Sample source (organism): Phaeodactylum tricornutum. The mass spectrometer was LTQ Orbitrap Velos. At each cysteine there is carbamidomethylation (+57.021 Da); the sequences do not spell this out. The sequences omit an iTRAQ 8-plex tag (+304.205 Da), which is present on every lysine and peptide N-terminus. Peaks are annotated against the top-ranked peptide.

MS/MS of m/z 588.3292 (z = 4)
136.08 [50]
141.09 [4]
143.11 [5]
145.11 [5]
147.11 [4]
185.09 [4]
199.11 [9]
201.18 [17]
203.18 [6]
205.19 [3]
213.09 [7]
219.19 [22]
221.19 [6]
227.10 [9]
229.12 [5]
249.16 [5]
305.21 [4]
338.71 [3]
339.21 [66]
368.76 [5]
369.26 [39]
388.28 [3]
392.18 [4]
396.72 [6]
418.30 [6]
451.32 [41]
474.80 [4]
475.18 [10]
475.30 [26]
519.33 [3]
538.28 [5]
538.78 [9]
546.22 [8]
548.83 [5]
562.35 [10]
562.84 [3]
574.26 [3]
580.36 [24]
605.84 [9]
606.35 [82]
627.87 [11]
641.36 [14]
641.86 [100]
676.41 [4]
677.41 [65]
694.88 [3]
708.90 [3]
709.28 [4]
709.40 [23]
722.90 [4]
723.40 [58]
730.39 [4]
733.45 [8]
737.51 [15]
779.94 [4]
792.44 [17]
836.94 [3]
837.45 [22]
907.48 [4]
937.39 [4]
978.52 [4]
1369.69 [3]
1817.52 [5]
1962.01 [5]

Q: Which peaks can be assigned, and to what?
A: 305.21 -> cleaved tag, 339.21 -> y3++, 418.30 -> b1+, 451.32 -> y1+, 562.35 -> y2-H2O+, 580.36 -> y2+, 677.41 -> y3+

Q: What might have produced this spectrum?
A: IEKCAFRCPEK - high, 99%